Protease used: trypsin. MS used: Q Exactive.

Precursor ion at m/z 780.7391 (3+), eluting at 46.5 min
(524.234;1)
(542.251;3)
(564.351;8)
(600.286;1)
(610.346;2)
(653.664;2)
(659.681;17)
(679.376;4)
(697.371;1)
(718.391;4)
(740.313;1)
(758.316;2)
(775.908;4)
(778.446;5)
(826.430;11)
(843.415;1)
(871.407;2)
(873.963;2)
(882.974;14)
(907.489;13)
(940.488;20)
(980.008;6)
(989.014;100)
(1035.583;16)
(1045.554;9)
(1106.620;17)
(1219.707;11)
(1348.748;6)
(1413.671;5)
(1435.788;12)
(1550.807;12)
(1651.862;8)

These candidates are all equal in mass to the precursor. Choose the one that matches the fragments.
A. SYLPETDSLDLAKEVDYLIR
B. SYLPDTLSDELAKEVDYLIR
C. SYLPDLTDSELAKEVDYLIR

The peptide is SYLPDLTDSELAKEVDYLIR (C). Count the b and y ions that match: 11 for A, 15 for B and 18 for C.

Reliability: very high
Peak identities:
* 564.351 = y(4)
* 679.376 = y(5)
* 778.446 = y(6)
* 907.489 = y(7)
* 1035.583 = y(8)
* 1106.620 = y(9)
* 1219.707 = y(10)
* 1348.748 = y(11)
* 1435.788 = y(12)
* 718.391 = y(12)++
* 1550.807 = y(13)
* 775.908 = y(13)++
* 1651.862 = y(14)
* 826.430 = y(14)++
* 882.974 = y(15)++
* 940.488 = y(16)++
* 989.014 = y(17)++
* 659.681 = y(17)+++
* 1045.554 = y(18)++
* 697.371 = y(18)+++
* 873.963 = y(15)-H2O++
* 980.008 = y(17)-H2O++